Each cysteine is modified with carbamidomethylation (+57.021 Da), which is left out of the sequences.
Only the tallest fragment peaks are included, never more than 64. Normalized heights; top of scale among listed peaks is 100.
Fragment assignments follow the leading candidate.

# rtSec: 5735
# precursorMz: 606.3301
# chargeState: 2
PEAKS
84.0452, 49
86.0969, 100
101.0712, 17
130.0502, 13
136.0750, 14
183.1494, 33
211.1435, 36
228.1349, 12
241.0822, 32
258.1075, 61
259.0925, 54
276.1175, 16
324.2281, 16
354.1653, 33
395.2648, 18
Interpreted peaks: 84.0452 (E-H2O immonium) | 86.0969 (L/I immonium) | 101.0712 (Q immonium) | 130.0502 (y1-H2O) | 183.1494 (int(PI-CO)) | 211.1435 (int(PI)) | 228.1349 (int(VQ)) | 241.0822 (b2-H2O) | 258.1075 (y2-H2O) | 259.0925 (b2) | 276.1175 (y2) | 324.2281 (int(PIL)) | 354.1653 (b3-H2O) | 395.2648 (int(LAPI))
Putative peptide: EELAPILAVQE
Probability correct: 0.60

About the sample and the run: Sample from Microbacterium sp. LEw-1055. Conditions of this sample: strain: Viu22. The sample was digested using trypsin. The spectra were recorded on Q Exactive HF.